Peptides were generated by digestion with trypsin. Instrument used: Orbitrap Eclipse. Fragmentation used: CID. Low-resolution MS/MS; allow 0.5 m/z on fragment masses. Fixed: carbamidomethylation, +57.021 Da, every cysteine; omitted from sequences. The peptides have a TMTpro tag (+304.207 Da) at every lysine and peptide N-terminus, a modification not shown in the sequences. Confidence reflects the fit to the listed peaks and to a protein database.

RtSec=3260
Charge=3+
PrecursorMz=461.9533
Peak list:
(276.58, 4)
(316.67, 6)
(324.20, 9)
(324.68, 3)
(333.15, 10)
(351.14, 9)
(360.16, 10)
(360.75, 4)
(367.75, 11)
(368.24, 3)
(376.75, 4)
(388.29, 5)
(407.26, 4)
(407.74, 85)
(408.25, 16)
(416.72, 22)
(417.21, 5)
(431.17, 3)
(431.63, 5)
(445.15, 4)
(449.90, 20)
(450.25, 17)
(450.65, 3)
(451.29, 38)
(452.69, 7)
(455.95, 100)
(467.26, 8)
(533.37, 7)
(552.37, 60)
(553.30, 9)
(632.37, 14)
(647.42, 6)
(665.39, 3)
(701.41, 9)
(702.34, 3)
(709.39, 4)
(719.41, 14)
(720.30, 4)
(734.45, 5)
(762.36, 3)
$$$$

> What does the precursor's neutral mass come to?
The expression (m/z − 1.00728) × 3 evaluates to 1382.838 Da.

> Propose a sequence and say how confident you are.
{"GGNVSLTK": "secure, 99%"}

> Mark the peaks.
455.95 precursor-H2O 3+
407.74 b6-H2O 2+
552.37 y2
451.29 y1
416.72 b6 2+
632.37 b4
719.41 b5
367.75 y4-H2O 2+
360.16 b5 2+
333.15 y3 2+
701.41 b5-H2O
351.14 b5-H2O 2+
553.30 y2 M+1
467.26 b7 2+
533.37 b3
647.42 y3-H2O
316.67 b4 2+
734.45 y4-H2O
720.30 b5 M+1
376.75 y4 2+
665.39 y3

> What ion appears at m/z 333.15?
m/z 333.15: y3 2+, the last 3 residues (LTK), charge 2+.

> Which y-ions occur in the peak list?
y1, y2, y3 and y4.

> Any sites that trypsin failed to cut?
Missed sites: 0.

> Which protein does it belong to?
TerD family protein (J4032_34510, A0ABY3WTD3), residues 8 to 15 (shared; other genes: 2).